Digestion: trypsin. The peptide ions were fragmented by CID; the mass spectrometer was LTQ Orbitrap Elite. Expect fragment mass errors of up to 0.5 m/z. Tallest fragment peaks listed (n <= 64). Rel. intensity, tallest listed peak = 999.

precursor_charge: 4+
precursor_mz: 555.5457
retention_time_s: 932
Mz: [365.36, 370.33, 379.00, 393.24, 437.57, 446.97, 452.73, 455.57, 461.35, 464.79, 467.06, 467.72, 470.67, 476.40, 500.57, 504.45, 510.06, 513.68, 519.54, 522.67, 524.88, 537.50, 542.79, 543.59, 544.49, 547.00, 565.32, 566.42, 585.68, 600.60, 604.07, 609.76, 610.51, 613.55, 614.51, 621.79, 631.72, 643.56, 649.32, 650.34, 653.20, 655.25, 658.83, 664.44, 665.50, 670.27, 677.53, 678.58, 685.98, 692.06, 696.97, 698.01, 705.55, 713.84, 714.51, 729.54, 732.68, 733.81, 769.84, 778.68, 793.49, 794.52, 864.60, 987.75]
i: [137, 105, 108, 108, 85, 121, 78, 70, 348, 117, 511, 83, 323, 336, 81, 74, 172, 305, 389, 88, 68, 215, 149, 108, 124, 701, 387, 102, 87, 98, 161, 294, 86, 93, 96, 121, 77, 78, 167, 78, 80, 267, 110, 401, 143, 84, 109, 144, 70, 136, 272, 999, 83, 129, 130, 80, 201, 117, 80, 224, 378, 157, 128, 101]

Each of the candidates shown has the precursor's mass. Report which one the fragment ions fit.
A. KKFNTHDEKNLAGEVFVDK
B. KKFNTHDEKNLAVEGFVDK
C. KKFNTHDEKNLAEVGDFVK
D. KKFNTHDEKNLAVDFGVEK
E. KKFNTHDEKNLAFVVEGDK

Best fit: C
Matched b and y ions stand at 15 for A, 16 for B, 22 for C, 14 for D and 17 for E.

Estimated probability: 0.99
Labelled peaks: 393.24 = y3 | 565.32 = y5 | 664.44 = y6 | 793.49 = y7 | 864.60 = y8 | 732.68 = y13^2 | 698.01 = y18^3 | 379.00 = b6^2 | 621.79 = b10^2 | 678.58 = b11^2 | 452.73 = b11^3 | 713.84 = b12^2 | 476.40 = b12^3 | 778.68 = b13^2 | 519.54 = b13^3 | 987.75 = b17^2 | 566.42 = y5 isotope | 665.50 = y6 isotope | 794.52 = y7 isotope